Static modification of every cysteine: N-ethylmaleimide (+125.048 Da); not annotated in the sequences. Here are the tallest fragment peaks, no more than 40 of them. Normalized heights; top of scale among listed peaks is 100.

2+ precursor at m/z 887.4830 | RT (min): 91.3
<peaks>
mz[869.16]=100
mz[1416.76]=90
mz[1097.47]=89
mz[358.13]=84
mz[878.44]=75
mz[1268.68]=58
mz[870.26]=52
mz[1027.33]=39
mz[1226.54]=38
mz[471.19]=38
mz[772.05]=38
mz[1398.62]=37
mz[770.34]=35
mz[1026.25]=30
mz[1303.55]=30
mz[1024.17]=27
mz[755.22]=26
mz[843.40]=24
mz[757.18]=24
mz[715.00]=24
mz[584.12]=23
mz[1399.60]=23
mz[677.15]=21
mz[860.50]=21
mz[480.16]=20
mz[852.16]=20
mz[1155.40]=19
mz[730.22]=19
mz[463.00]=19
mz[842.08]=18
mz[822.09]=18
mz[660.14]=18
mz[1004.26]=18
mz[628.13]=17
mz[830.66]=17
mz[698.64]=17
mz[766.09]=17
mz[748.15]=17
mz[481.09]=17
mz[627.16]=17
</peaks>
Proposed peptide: YTIQGNPMVSVIIPNK
Estimated confidence: near certain, 99%
Modifications: none
Molecular formula: C80H132N20O23S
Monoisotopic mass: 1772.9495 Da
Mass error: +1.1 ppm
Share of listed intensity explained: 63%
Backbone bonds with an ion: 9 of 15
Precursor neutral mass: 1772.951 Da
Residues whose order the peaks leave open: Y1-T2, G5-N6, P7-M8, S10-V11, P14-K16
Fragment annotation:
y3	358.13
y4	471.19
y5	584.12
b6-17	660.14
b6	677.15
y13^2+	698.64
y14^2+	755.22
b7-17	757.18
y7	770.34
y8	869.16
y8 isotope	870.26
prec-18^2+	878.44
b9	1004.26
y10	1097.47
y12	1268.68
b12	1303.55
b13-18	1398.62
b13	1416.76

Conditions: The protease here was trypsin. Instrument: Orbitrap Fusion Lumos, CID. Fragment m/z values are accurate only to about 0.5.